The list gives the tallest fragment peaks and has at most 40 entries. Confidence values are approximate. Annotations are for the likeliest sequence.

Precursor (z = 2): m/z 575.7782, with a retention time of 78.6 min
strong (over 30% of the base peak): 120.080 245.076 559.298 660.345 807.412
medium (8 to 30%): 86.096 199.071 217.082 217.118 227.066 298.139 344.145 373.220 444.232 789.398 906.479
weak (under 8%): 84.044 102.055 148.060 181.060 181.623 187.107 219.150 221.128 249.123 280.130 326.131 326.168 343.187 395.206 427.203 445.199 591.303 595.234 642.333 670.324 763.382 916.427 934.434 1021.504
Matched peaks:
m/z 217.118: y(2) +PT
m/z 373.220: y(3) +R
m/z 559.298: y(4) +W
m/z 660.345: y(5) +T
m/z 807.412: y(6) +F
m/z 906.479: y(7) +V
m/z 1021.504: y(8) +D
m/z 245.076: b(2) +ED
m/z 344.145: b(3) +V
m/z 934.434: b(7)
m/z 642.333: y(5)-H2O
m/z 789.398: y(6)-H2O
m/z 395.206: y(6)-H2O++
m/z 227.066: b(2)-H2O
m/z 326.131: b(3)-H2O
m/z 916.427: b(7)-H2O
m/z 102.055: a(1)
m/z 217.082: a(2)
m/z 221.128: int(FT-CO)
m/z 249.123: int(FT)
m/z 343.187: int(WR)
m/z 444.232: int(TWR)
m/z 591.303: int(FTWR)
m/z 84.044: imm(E-H2O)
m/z 120.080: imm(F)
First choice: EDVFTWRPT
Reliability: confident
Elemental formula: C53H75N13O16 | Mass error: -3.1 ppm | Matched intensity: 86% | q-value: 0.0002 | Cleavage: one end was not made by the enzyme

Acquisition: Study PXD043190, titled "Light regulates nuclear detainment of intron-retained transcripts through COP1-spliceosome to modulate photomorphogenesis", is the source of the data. The sample originates from Arabidopsis thaliana. Immunoprecipitation of tagged DCS proteins, on-bead Lys-C/trypsin digestion, StageTip cleanup; Easy-nLC 1200 with a 35 cm C18 column, 75 min gradient; Orbitrap Eclipse DDA with HCD fragmentation and ion-trap MS2. Recorded for this sample: genotype: DCS2 overexpression (YFP tag); treatment: immunoprecipitation bait DCS2 (YFP tag). Digestion: trypsin. Fragmentation = HCD.